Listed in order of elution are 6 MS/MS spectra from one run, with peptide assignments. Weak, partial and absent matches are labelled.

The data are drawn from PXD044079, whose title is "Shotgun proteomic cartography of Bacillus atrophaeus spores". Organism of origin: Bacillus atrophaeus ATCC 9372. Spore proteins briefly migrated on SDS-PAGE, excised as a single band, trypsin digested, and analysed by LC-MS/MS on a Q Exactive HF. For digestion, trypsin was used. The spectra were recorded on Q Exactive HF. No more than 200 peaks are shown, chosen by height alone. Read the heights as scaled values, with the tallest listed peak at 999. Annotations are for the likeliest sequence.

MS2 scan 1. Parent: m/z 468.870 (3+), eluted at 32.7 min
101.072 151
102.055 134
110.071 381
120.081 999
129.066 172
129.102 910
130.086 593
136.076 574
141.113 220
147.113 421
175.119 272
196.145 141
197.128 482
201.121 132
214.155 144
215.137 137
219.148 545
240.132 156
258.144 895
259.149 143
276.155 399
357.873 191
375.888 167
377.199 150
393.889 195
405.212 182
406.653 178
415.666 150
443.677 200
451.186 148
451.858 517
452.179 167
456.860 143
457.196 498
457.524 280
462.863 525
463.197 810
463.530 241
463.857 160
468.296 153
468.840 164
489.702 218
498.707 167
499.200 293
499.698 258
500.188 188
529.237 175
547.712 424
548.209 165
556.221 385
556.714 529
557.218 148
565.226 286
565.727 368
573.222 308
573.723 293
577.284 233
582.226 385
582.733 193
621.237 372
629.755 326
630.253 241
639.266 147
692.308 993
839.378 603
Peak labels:
- 147.11: y1 +K
- 276.16: y2 +E
- 415.67: y7 2+
- 582.23: y10 2+ +FGE
- 565.23: b10 2+
- 629.76: b11 2+ +E
- 129.10: y1-H2O
- 130.09: y1-NH3
- 258.14: y2-H2O
- 406.65: y7-H2O 2+
- 500.19: y9-NH3 2+
- 573.22: y10-H2O 2+
- 498.71: b9-H2O 2+
- 499.20: b9-NH3 2+
- 556.22: b10-H2O 2+
- 556.71: b10-NH3 2+
- 621.24: b11-NH3 2+
- 101.07: a1
- 214.16: a2
- 462.86: precursor-H2O 3+
- 463.20: precursor-NH3 3+
- 102.06: immonium E
- 120.08: immonium F
- 259.15: y2-H2O M+1
- 463.53: precursor-NH3 3+ M+1
- 499.70: b9-NH3 2+ M+1
- 557.22: b10-NH3 2+ M+1
- 565.73: b10 2+ M+1
- 573.72: y10-H2O 2+ M+1
- 582.73: y10 2+ M+1
- 630.25: b11 2+ M+1
Likeliest peptide: QLFGESEGKDEK, carrying a calcium ion in place of two protons (+37.947 Da) at an undetermined site (0.40)
Measured neutral mass: 1403.588 Da

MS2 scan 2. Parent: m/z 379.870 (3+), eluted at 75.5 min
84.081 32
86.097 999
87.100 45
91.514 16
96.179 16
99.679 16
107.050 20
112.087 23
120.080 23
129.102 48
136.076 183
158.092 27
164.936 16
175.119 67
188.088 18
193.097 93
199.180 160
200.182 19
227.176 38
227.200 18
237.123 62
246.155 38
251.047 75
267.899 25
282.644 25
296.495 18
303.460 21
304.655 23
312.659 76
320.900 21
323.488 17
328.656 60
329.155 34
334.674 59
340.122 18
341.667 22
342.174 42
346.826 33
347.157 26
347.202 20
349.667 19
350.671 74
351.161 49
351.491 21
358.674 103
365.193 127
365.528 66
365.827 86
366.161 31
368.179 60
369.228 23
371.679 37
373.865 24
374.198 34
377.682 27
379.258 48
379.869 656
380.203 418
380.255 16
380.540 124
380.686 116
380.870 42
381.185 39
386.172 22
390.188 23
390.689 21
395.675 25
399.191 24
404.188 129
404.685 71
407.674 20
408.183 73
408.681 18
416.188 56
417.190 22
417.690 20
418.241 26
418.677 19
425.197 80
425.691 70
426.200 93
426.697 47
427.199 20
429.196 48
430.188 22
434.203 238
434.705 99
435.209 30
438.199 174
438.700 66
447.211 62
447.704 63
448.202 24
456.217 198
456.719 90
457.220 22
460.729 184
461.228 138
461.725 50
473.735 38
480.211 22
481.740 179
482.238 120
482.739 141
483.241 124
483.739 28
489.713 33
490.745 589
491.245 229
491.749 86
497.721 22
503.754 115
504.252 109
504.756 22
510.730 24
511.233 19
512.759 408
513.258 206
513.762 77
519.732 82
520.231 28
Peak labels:
- 175.12: y1 +R
- 246.16: y2 +A
- 347.20: y3 +T
- 418.24: y4 +A
- 399.19: y7 2+ +E[Cation:Ca]IV
- 456.22: y8 2+ +N
- 512.76: y9 2+ +L
- 342.17: y9 3+
- 227.18: b2 +LL
- 158.09: y1-NH3
- 390.19: y7-H2O 2+
- 447.21: y8-H2O 2+
- 447.70: y8-NH3 2+
- 503.75: y9-H2O 2+
- 199.18: a2
- 373.87: precursor-H2O 3+
- 374.20: precursor-NH3 3+
- 379.87: precursor 3+
- 86.10: immonium L/I
- 112.09: immonium R-NH3
- 87.10: immonium L/I M+1
- 200.18: a2 M+1
- 380.20: precursor 3+ M+1
- 380.54: precursor 3+ M+2
- 380.87: precursor 3+ M+3
- 390.69: y7-H2O 2+ M+1
- 448.20: y8-NH3 2+ M+1
- 456.72: y8 2+ M+1
- 457.22: y8 2+ M+2
- 504.25: y9-H2O 2+ M+1
- 504.76: y9-H2O 2+ M+2
- 513.26: y9 2+ M+1
- 513.76: y9 2+ M+2
Likeliest peptide: LLNEIVATAR + a calcium ion in place of two protons (+37.947 Da) (site open) (0.90)
From protein: Spore peptidoglycan hydrolase (BATR1942_18690, A0ABN3ZFU9) | Measured neutral mass: 1136.588 Da

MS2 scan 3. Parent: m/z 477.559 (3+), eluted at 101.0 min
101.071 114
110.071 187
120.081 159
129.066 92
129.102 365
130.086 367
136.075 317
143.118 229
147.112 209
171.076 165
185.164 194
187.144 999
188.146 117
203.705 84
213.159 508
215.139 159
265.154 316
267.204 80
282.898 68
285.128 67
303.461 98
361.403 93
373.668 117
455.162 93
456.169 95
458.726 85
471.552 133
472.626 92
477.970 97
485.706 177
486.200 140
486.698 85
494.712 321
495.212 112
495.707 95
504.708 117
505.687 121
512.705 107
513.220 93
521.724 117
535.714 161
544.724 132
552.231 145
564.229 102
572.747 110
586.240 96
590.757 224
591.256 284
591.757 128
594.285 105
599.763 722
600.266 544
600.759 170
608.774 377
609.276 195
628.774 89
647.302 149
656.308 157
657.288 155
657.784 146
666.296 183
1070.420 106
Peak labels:
- 147.11: y1 +K
- 494.71: y7 2+
- 552.23: y8 2+ +D
- 608.77: y9 2+ +L
- 215.14: b2 +TL
- 504.71: b8 2+
- 586.24: b9 2+ +Y
- 129.10: y1-H2O
- 130.09: y1-NH3
- 485.71: y7-H2O 2+
- 486.20: y7-NH3 2+
- 599.76: y9-H2O 2+
- 656.31: y10-H2O 2+
- 495.71: b8-H2O 2+
- 187.14: a2
- 471.55: precursor-H2O 3+
- 101.07: immonium Q
- 110.07: immonium H
- 120.08: immonium F
- 136.08: immonium Y
- 188.15: a2 M+1
- 486.70: y7-NH3 2+ M+1
- 495.21: y7 2+ M+1
- 600.27: y9-H2O 2+ M+1
- 609.28: y9 2+ M+1
Likeliest peptide: TLLDHFDQYIK plus a calcium ion in place of two protons (+37.947 Da), site not determined (0.90)
From protein: Lon protease (lon, A0ABM5LZH6) | Measured neutral mass: 1429.655 Da

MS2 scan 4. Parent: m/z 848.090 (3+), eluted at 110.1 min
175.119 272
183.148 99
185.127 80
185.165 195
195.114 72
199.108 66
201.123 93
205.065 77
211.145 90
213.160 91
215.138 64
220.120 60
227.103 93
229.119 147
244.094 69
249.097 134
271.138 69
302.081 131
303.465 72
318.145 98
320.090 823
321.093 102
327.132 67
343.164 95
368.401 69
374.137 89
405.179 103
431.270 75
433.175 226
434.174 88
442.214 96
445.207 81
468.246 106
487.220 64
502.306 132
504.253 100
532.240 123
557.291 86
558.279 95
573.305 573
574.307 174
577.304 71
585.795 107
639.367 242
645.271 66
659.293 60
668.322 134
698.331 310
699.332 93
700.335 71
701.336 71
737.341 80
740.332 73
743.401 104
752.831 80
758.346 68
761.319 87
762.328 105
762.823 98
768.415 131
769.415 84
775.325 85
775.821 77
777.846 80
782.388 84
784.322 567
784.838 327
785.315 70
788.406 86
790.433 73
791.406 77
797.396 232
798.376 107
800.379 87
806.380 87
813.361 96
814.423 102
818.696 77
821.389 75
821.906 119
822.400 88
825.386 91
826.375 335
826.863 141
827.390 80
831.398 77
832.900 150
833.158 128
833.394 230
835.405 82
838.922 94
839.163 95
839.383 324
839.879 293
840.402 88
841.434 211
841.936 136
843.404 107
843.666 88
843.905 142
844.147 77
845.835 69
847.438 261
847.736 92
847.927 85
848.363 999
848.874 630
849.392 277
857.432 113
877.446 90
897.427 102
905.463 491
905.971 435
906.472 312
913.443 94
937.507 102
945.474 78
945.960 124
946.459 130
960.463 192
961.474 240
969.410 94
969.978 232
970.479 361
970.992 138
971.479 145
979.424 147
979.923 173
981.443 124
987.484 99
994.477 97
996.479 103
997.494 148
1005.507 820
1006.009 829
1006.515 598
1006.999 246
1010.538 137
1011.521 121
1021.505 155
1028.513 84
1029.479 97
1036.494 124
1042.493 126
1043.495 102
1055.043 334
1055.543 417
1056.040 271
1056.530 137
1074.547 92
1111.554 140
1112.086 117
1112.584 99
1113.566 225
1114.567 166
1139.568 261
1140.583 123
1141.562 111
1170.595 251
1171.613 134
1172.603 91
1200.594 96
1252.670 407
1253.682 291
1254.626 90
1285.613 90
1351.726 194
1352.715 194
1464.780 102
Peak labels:
- 175.12: y1 +R
- 431.27: y3 +QK
- 502.31: y4 +A
- 639.37: y5 +H
- 768.42: y6 +E
- 1010.54: y8 +EL
- 1139.57: y9 +E
- 1252.67: y10 +L
- 1351.73: y11 +V
- 841.43: y14 2+ +GC[Carbamidomethyl]L
- 905.46: y16 2+ +GA
- 969.98: y17 2+ +E
- 1005.51: y18 2+ +A
- 1055.04: y19 2+ +V
- 320.09: b3 +DGM[Oxidation]
- 433.18: b4 +L
- 532.24: b5 +V
- 961.47: y17-NH3 2+
- 302.08: b3-H2O
- 468.25: b5-CH4SO
- 668.32: b7-CH4SO
- 405.18: a4
- 318.15: int(GM[Oxidation]L)
- 321.09: b3 M+1
- 434.17: b4 M+1
- 769.42: y6 M+1
- 841.94: y14 2+ M+1
- 905.97: y16 2+ M+1
- 906.47: y16 2+ M+2
- 970.48: y17 2+ M+1
- 1006.01: y18 2+ M+1
- 1006.52: y18 2+ M+2
- 1055.54: y19 2+ M+1
- 1056.04: y19 2+ M+2
- 1253.68: y10 M+1
Likeliest peptide: DGM[Oxidation]LVAEGAGC[Carbamidomethyl]LVLEELEHAQKR via the M+1 peak (0.99)
Formula: C106H177N31O37S2 | Share of listed intensity explained: 35% | Bond coverage: 15 of 22 | From protein: 3-oxoacyl-(Acyl-carrier-protein) synthase 2 (BATR1942_00925, A0ABM5LTI8) | Measured neutral mass: 2541.248 Da (M+1 peak) | Residues the ladder does not order: D1-M3, G8-A9, G10-L12, E16-L17, Q21-K22

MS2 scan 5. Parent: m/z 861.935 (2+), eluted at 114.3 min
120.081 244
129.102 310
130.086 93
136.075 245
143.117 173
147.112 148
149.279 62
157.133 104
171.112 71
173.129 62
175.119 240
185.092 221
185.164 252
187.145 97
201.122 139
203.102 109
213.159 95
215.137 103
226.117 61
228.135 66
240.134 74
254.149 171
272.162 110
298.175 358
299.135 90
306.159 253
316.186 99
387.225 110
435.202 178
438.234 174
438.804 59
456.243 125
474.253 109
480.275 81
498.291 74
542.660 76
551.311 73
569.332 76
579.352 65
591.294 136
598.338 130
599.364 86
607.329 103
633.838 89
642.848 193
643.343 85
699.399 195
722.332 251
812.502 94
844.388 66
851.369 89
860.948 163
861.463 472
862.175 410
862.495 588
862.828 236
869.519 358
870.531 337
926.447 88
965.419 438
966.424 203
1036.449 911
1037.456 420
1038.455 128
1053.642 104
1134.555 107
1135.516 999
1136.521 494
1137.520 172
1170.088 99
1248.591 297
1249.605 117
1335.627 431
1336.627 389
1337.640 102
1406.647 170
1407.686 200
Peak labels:
- 175.12: y1 +R
- 306.16: y2 +M
- 435.20: y3 +E
- 591.29: y5 +GV
- 722.33: y6 +M
- 851.37: y7 +E
- 965.42: y8 +N
- 1036.45: y9 +A
- 1135.52: y10 +V
- 1248.59: y11 +I
- 1335.63: y12 +S
- 1406.65: y13 +A
- 203.10: b2 +TT
- 316.19: b3 +L
- 387.23: b4 +A
- 474.25: b5 +S
- 185.09: b2-H2O
- 298.18: b3-H2O
- 456.24: b5-H2O
- 569.33: b6-H2O
- 143.12: int(VA-CO)
- 171.11: int(VA)
- 173.13: int(SI-CO)
- 185.16: int(IV-CO)
- 187.15: int(TL-CO)
- 201.12: int(SI)
- 213.16: int(IV)
- 215.14: int(TL)
- 254.15: int(LAS-H2O)
- 272.16: int(LAS)
- 966.42: y8 M+1
- 1037.46: y9 M+1
- 1038.46: y9 M+2
- 1136.52: y10 M+1
- 1137.52: y10 M+2
- 1336.63: y12 M+1
- 1337.64: y12 M+2
Likeliest peptide: TTLASIVANEMGVEMR via the M+1 peak (0.99)
Formula: C71H124N20O25S2 | Share of listed intensity explained: 58% | Bond coverage: 13 of 15 | From protein: Holliday junction branch migration complex subunit RuvB (ruvB, A0ABM5LZR4) | Measured neutral mass: 1721.855 Da (M+1 peak) | Residues the ladder does not order: G12-V13

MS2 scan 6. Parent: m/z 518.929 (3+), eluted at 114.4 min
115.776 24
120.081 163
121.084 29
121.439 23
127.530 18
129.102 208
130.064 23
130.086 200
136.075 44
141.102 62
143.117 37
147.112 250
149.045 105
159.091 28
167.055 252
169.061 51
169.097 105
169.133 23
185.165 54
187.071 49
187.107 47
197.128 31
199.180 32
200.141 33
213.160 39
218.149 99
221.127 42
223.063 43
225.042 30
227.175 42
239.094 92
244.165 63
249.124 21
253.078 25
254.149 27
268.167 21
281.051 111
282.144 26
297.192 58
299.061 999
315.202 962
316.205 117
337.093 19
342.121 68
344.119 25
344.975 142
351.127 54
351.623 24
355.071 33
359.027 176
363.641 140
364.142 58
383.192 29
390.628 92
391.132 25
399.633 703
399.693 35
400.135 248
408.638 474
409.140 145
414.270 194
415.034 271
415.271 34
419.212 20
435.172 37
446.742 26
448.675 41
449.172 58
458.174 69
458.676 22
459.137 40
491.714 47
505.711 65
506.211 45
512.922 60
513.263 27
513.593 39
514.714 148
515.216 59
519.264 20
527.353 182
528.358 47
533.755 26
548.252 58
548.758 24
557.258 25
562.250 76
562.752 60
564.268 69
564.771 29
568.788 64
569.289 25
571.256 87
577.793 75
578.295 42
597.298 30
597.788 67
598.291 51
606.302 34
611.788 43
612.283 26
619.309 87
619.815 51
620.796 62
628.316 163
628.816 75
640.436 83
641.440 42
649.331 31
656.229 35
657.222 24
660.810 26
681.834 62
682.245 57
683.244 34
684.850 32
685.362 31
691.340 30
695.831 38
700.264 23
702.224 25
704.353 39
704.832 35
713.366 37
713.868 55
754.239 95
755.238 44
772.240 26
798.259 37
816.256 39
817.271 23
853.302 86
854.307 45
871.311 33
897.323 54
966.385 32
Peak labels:
- 147.11: y1 +K
- 218.15: y2 +A
- 315.20: y3 +P
- 414.27: y4 +V
- 527.35: y5 +L
- 640.44: y6 +L
- 446.74: y8 2+ +D[Cation:Ca]V
- 577.79: y10 2+ +FD
- 628.32: y11 2+ +T
- 419.21: y11 3+
- 684.85: y12 2+ +L
- 713.37: y13 2+ +G
- 187.07: b2 +EG
- 129.10: y1-H2O
- 130.09: y1-NH3
- 200.14: y2-H2O
- 297.19: y3-H2O
- 568.79: y10-H2O 2+
- 619.31: y11-H2O 2+
- 169.06: b2-H2O
- 282.14: b3-H2O
- 383.19: b4-H2O
- 798.26: b7-H2O
- 897.32: b8-H2O
- 512.92: precursor-H2O 3+
- 268.17: int(VPA)
- 120.08: immonium F
- 121.08: immonium F M+1
- 316.21: y3 M+1
- 415.27: y4 M+1
- 528.36: y5 M+1
- 569.29: y10-H2O 2+ M+1
- 578.30: y10 2+ M+1
- 619.82: y11-H2O 2+ M+1
- 628.82: y11 2+ M+1
- 641.44: y6 M+1
- 713.87: y13 2+ M+1
Likeliest peptide: EGLTFDDVLLVPAK plus a calcium ion in place of two protons (+37.947 Da), site not determined (0.90)
From protein: Inosine-5'-monophosphate dehydrogenase (guaB, A0ABM5M3C1) | Measured neutral mass: 1553.765 Da